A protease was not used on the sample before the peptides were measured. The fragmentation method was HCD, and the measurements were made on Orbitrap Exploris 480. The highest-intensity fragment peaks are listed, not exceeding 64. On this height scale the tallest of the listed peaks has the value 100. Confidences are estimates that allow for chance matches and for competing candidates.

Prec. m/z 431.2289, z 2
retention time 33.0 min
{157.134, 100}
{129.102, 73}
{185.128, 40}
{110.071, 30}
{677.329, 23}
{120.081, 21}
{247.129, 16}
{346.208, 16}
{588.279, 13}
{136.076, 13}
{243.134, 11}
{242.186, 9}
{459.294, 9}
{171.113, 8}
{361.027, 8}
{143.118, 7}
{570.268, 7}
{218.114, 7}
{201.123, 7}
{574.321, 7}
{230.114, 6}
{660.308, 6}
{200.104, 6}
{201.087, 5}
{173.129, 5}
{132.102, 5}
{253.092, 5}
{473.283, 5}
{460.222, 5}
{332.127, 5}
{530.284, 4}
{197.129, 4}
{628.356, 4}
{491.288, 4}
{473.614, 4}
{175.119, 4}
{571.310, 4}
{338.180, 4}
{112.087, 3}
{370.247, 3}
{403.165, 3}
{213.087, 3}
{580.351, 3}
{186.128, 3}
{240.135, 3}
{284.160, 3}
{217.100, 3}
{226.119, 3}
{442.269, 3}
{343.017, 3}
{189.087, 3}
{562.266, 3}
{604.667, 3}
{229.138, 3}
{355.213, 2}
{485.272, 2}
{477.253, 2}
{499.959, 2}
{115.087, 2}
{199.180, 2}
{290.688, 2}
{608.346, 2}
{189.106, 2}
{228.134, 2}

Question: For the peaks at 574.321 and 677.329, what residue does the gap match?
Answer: The two peaks differ by 103.008; this matches cysteine (C), residue mass 103.009.

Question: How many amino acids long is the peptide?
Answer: The peptide has 8 residues.

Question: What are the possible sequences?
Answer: ALCDIKQA
ID confidence: 99%
Runners-up: none

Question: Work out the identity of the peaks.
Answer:
y2	218.114
y3	346.208
y4	459.294
y5	574.321
y6	677.329
b2	185.128
b4	403.165
y2-H2O	200.104
y2-NH3	201.087
y4-NH3	442.269
y6-NH3	660.308
a2	157.134
LCD internal	332.127
IKQ internal	370.247
CDIK internal	460.222
DIKQ internal	485.272

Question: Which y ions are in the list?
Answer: y2, y3, y4, y5 and y6.

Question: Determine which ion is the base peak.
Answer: The peak at m/z 157.134 belongs to a2, i.e. the first 2 residues (AL), charge 1+, minus CO.